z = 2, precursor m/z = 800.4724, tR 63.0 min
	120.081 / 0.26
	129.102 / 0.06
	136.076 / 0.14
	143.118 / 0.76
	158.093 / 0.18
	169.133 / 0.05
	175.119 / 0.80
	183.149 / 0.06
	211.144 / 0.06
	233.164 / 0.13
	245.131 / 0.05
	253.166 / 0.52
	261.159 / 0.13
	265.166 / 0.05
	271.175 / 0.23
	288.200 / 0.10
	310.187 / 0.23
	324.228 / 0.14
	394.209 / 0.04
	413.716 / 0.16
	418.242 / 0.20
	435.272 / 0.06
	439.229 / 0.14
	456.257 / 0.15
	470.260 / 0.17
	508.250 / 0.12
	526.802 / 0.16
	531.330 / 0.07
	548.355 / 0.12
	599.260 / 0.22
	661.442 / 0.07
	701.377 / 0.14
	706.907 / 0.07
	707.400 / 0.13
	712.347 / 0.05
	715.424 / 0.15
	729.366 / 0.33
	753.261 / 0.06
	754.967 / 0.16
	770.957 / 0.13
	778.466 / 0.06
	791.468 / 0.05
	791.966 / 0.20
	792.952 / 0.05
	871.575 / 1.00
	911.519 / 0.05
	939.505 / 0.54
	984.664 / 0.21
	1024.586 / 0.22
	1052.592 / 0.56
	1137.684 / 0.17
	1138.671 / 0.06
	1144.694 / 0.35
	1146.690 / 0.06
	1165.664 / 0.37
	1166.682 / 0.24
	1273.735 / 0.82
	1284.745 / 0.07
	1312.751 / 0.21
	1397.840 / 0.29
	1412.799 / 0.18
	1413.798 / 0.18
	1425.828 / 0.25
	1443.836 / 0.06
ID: (cam)-LREC(cam)LPLIIFLR (0.90)
Molecular formula: C74H126N20O17S
Calculated mass: 1598.9331 Da
Explained intensity: 83%
Bonds covered: 11 of 11
Source protein: Small ribosomal subunit protein eS4, X isoform (RPS4X, P62701)
Position in protein: 38-49
Observed mass: 1598.930 Da
Peak labels:
120.08 imm. F
143.12 a1
158.09 y1-NH3
175.12 y1
183.15 LP-CO internal
211.14 LP internal
233.16 IF-CO internal
261.16 IF internal
271.18 y2-NH3
288.20 y2
310.19 b2-NH3
324.23 LPL internal
413.72 b6(2+)
418.24 y3-NH3
435.27 y3
439.23 b3-NH3
456.26 b3
470.26 b7(2+)
526.80 b8(2+)
531.33 y4-NH3
548.36 y4
599.26 b4-NH3
661.44 y5
701.38 a5
706.91 y11-NH3(2+)
712.35 b5-NH3
715.42 y11(2+)
729.37 b5
791.47 parent-H2O(2+)
791.97 parent-NH3(2+)
871.58 y7
911.52 a7
939.51 b7
984.66 y8
1052.59 b8
1137.68 a9
1144.69 y9
1165.66 b9
1273.74 y10
1284.75 a10
1312.75 b10
1397.84 a11
1412.80 y11-NH3
1413.80 y11-NH3 iso1
1425.83 b11

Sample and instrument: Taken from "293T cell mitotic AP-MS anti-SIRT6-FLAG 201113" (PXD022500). The biological source of the sample is Homo sapiens. Sample conditions: strain: HEK293T; material: cells; treatment: paclitaxel (mitotic arrest); time: mitosis; medium: DMEM with 10% fetal bovine serum; extract: anti-FLAG immunoprecipitation, in-gel digest. Digestion of the proteins employed trypsin. The instrument in this experiment was Q Exactive HF; ions were fragmented by HCD.